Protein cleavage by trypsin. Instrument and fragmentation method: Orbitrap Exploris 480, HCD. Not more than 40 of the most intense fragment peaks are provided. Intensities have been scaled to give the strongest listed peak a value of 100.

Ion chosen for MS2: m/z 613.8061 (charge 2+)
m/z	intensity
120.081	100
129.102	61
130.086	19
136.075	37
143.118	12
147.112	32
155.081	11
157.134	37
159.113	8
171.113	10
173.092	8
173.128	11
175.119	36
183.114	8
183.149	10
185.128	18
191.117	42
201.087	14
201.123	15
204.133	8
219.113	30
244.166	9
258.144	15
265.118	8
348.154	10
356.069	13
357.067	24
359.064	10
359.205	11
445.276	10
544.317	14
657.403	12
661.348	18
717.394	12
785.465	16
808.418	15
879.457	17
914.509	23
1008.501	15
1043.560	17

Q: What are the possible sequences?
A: FAEAFSEAVQK, probability 99%

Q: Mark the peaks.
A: 147.112 -> y1, 445.276 -> y4, 661.348 -> y6, 808.418 -> y7, 879.457 -> y8, 1008.501 -> y9, 219.113 -> b2, 348.154 -> b3, 129.102 -> y1-H2O, 130.086 -> y1-NH3, 258.144 -> y2-NH3, 191.117 -> a2, 143.118 -> AV-CO internal, 171.113 -> AV internal, 173.092 -> AE-CO internal, 201.087 -> AE internal, 120.081 -> immonium F

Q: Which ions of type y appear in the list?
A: y1, y4, y6, y7, y8 and y9.

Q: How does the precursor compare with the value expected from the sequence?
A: The deviation from the calculated m/z of 613.8062 is -0.2 ppm.

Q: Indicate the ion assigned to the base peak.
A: The annotation at m/z 120.081 is immonium F, which stands for the immonium ion of phenylalanine.

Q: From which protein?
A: Succinate-semialdehyde dehydrogenase, mitochondrial (ALDH5F1, Q9SAK4), residues 347 to 357; number of other genes with the same peptide: 2.